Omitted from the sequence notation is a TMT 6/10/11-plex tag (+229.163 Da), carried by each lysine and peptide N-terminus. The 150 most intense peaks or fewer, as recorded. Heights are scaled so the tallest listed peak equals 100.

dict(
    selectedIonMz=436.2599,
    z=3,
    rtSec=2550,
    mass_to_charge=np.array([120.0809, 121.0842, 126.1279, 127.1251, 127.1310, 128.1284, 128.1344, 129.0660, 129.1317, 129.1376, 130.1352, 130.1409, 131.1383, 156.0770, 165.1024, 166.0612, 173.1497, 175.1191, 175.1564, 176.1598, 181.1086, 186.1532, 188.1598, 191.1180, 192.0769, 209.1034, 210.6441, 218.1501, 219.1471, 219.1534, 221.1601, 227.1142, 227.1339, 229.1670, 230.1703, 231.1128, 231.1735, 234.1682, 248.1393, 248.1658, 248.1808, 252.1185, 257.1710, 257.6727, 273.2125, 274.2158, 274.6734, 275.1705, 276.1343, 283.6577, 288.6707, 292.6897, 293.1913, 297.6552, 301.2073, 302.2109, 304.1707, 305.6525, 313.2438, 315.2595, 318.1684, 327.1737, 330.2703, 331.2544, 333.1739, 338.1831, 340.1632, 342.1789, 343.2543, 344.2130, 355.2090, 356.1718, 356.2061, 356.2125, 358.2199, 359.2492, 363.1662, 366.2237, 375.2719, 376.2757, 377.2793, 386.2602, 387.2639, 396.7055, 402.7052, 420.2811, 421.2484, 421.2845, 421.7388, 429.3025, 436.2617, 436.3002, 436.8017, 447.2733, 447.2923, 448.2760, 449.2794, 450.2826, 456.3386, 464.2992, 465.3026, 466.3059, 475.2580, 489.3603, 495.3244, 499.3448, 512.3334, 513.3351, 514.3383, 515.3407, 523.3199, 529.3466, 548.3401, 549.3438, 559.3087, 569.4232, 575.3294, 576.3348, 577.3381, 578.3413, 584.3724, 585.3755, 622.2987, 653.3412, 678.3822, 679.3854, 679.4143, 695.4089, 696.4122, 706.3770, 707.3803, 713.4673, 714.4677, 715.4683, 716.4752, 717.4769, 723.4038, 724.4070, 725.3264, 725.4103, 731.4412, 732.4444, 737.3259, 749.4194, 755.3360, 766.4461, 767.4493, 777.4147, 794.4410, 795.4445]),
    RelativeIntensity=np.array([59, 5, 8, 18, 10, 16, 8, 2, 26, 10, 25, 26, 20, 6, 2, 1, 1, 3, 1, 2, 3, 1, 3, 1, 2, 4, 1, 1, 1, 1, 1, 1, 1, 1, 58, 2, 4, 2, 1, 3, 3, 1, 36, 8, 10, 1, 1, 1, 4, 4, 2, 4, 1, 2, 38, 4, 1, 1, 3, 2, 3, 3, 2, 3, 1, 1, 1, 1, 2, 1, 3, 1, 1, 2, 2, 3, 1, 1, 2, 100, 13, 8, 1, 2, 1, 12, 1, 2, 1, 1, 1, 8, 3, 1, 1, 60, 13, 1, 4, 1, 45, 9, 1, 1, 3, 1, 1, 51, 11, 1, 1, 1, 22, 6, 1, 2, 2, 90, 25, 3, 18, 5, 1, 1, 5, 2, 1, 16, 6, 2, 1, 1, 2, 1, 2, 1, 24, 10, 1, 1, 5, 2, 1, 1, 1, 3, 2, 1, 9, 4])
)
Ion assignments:
mz,ion
376.2757,y1 +K
513.3351,y2 +H
257.1710,y2^2
584.3724,y3 +A
292.6897,y3^2
731.4412,y4 +F
366.2237,y4^2
301.2073,b1 +A
448.2760,b2 +F
576.3348,b3 +Q
723.4038,b4 +F
794.4410,b5 +A
359.2492,y1-17
495.3244,y2-18
421.7388,y5-17^2
559.3087,b3-17
706.3770,b4-17
777.4147,b5-17
273.2125,a1
420.2811,a2
548.3401,a3
695.4089,a4
766.4461,a5
436.2617,precursor^3
181.1086,int(AH-28)
209.1034,int(AH)
248.1393,int(FQ-28)
276.1343,int(FQ)
356.1718,int(FAH)
120.0809,imm(F)
230.1703,whole tag
126.1279,reporter ion
127.1251,reporter ion
127.1310,reporter ion
128.1284,reporter ion
128.1344,reporter ion
129.1317,reporter ion
129.1376,reporter ion
130.1352,reporter ion
130.1409,reporter ion
131.1383,reporter ion
121.0842,imm(F) 13C
231.1735,whole tag 13C
257.6727,y2^2 13C
274.2158,a1 13C
293.1913,y3^2 13C
302.2109,b1 13C
377.2793,y1 13C
421.2845,a2 13C
449.2794,b2 13C
450.2826,b2 13C2
514.3383,y2 13C
515.3407,y2 13C2
549.3438,a3 13C
577.3381,b3 13C
578.3413,b3 13C2
585.3755,y3 13C
696.4122,a4 13C
707.3803,b4-17 13C
724.4070,b4 13C
725.4103,b4 13C2
732.4444,y4 13C
767.4493,a5 13C
795.4445,b5 13C
ID: AFQFAHK - 0.99
Modifications: only the fixed ones | Monoisotopic mass: 1305.7599 Da | Mass error: -1.6 ppm | Explained intensity: 82% | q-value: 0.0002 | Organism: Drosophila melanogaster | Precursor neutral mass: 1305.758 Da | Order not fixed by the main ion series: none

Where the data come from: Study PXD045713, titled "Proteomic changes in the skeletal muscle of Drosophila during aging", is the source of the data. Organism: Drosophila melanogaster. The sample: run type: fraction series; strain: w1118; material: thorax (skeletal muscle), male; mixed conditions: age 1 week and 8 weeks; fraction: 11. Proteolysis was carried out with trypsin. Instrument = Orbitrap Fusion; fragmentation = HCD.